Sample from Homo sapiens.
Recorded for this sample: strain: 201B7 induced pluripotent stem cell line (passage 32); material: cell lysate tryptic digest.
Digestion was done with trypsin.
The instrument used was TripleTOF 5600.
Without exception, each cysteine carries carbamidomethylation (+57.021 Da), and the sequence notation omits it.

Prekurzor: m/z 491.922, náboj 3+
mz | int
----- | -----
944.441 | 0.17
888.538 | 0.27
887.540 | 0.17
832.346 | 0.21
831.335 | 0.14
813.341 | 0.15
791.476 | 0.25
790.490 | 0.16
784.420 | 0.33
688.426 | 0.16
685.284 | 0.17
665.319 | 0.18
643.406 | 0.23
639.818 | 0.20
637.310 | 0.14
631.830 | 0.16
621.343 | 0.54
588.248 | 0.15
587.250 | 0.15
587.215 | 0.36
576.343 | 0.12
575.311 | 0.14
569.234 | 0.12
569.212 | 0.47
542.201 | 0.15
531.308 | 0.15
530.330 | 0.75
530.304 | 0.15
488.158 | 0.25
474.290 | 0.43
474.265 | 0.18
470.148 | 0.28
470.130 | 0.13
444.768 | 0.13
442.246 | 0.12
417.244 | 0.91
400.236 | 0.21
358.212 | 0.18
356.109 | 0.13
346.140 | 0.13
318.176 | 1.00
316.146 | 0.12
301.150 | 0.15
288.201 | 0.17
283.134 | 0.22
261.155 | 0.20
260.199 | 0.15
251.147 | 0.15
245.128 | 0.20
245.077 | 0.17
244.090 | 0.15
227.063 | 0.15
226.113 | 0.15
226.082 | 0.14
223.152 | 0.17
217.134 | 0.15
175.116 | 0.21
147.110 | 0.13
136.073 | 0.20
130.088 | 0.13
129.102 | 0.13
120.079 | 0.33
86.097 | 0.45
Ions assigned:
* 147.110 = y1 +K
* 261.155 = y2 +N
* 318.176 = y3 +G
* 417.244 = y4 +V
* 530.330 = y5 +L
* 643.406 = y6 +L
* 790.490 = y7 +F
* 887.540 = y8 +P
* 245.077 = b2 +ED
* 488.158 = b4 +EN
* 944.441 = b8
* 129.102 = y1-H2O
* 130.088 = y1-NH3
* 301.150 = y3-NH3
* 227.063 = b2-H2O
* 356.109 = b3-H2O
* 470.148 = b4-H2O
* 569.212 = b5-H2O
* 813.341 = b7-H2O
* 217.134 = int PF-CO
* 226.082 = int EN-H2O
* 244.090 = int EN
* 245.128 = int PF
* 358.212 = int PFL
* 86.097 = L/I immonium
* 120.079 = F immonium
First choice: EDENVPFLLVGNK 0.90
PTMs: none; Elemental formula: C66H104N16O22; Bonds covered: 10 of 12; Source protein: Ras-related protein Ral-A (RALA, P11233); Protein's organism: Homo sapiens; Neutral mass: 1472.744 Da